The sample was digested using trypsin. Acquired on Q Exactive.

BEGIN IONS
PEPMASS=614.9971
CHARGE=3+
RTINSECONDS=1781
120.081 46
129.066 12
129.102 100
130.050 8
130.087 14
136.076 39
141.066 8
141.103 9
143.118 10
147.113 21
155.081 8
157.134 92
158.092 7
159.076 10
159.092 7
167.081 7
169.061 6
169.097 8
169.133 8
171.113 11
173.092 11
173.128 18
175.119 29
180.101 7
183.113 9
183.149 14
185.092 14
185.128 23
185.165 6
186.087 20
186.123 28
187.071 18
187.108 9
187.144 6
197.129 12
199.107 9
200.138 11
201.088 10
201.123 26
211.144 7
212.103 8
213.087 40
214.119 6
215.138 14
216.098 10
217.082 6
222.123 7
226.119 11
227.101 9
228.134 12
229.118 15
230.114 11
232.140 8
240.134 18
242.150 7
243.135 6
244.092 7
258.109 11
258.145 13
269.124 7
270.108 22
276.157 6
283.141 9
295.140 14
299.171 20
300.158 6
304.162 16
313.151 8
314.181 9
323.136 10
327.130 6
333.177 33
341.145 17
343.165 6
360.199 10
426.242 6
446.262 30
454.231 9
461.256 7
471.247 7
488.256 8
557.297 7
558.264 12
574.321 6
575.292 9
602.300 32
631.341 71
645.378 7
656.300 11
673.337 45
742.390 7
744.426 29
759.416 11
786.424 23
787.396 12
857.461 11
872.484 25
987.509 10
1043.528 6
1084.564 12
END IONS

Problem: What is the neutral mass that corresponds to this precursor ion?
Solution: 1841.969 Da, found by subtracting 1.00728 from the m/z and multiplying the difference by 3.

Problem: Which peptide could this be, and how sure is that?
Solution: AIGKQFNPDGAIGQIGEK
Estimated probability: 99%
Other candidates: none close

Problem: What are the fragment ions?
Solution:
* 129.102 = y1-H2O
* 157.134 = a2
* 631.341 = y6
* 120.081 = F immonium
* 673.337 = y13++
* 333.177 = y3
* 446.262 = y4
* 744.426 = y7
* 872.484 = y9
* 185.128 = b2
* 270.108 = internal PDG
* 147.113 = y1
* 299.171 = internal IGQ
* 341.145 = internal PDGA
* 130.087 = y1-NH3
* 258.145 = y2-H2O
* 1084.564 = y11
* 759.416 = b7
* 987.509 = y10
* 454.231 = internal PDGAI
* 314.181 = b6-H2O++
* 742.390 = b7-NH3
* 242.150 = b3
* 557.297 = y5-NH3
* 244.092 = internal DGA
* 645.378 = b6
* 276.157 = y2
* 327.130 = internal NPD
* 300.158 = internal IGE
* 574.321 = y5

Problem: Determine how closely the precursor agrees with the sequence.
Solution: That is an error of +3.2 ppm, since the calculated m/z is 614.9951.

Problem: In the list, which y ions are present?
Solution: y1, y2, y3, y4, y5, y6, y7, y9, y10, y11 and y13.

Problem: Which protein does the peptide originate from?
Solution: Uncharacterized protein (AA0117_g3929, A0A4Q4NP92, Alternaria alternata), residues 58 to 75; it is shared, with other genes numbering 1.